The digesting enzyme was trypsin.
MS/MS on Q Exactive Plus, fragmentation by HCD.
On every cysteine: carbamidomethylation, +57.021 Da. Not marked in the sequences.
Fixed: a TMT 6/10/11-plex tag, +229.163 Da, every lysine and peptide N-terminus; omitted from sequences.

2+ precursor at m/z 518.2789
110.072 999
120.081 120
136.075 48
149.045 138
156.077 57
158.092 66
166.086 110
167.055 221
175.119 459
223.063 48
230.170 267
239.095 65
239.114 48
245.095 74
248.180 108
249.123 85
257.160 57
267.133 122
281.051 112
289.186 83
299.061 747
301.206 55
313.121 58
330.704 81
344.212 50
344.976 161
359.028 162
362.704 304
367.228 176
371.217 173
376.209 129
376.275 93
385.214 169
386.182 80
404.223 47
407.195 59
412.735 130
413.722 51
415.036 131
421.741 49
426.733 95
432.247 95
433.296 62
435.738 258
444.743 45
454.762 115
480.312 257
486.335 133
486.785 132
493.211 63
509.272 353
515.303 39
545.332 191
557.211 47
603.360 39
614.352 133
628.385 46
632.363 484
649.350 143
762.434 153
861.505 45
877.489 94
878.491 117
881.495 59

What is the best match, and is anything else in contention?
- AMLSHTF (0.98)

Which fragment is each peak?
y1 +F	166.086
y2 +T	267.133
b1 +A	301.206
b2 +M	432.247
b3 +L	545.332
b4 +S	632.363
b5^2+ +H	385.214
b6^2+ +T	435.738
y2-H2O	249.123
y3-H2O	386.182
b4-H2O	614.352
b5-H2O^2+	376.209
b6-H2O^2+	426.733
parent-H2O^2+	509.272
immonium H	110.072
immonium F	120.081
intact tag	230.170

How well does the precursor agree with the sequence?
The calculated m/z comes out at 518.2784, for an error of +1.0 ppm.

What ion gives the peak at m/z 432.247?
The signal at m/z 432.247 corresponds to b2, namely the first 2 residues (AM), charge 1+.

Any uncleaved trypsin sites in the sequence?
None present.